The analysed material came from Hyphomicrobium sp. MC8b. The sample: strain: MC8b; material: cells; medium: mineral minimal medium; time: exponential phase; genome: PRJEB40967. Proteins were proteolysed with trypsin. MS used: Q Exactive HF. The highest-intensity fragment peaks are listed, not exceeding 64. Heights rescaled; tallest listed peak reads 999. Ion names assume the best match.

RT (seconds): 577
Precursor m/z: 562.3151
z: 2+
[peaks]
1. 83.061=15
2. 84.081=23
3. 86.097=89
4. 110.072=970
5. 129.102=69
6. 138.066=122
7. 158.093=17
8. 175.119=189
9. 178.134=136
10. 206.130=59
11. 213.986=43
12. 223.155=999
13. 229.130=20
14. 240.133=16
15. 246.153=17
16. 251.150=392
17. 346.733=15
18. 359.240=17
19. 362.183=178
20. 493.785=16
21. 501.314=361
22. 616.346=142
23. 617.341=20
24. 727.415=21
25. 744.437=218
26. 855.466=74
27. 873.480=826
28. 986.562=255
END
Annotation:
* 175.119 = y1 +R
* 246.153 = y2 +A
* 359.240 = y3 +L
* 501.314 = y5 +AA
* 616.346 = y6 +D
* 744.437 = y7 +K
* 873.480 = y8 +E
* 986.562 = y9 +I
* 493.785 = y9++
* 251.150 = b2 +HI
* 158.093 = y1-NH3
* 229.130 = y2-NH3
* 727.415 = y7-NH3
* 855.466 = y8-H2O
* 362.183 = b3-H2O
* 223.155 = a2
* 84.081 = immonium K-NH3
* 86.097 = immonium L/I
* 110.072 = immonium H
Hits:
  HIEKDAALAR (0.99)
Mods: none | Elemental formula: C48H82N16O15 | Mass error: +1.0 ppm | Intensity explained: 91% | Backbone bonds with an ion: 8 of 9 | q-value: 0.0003 | Neutral mass: 1122.616 Da | Residues the ladder does not order: none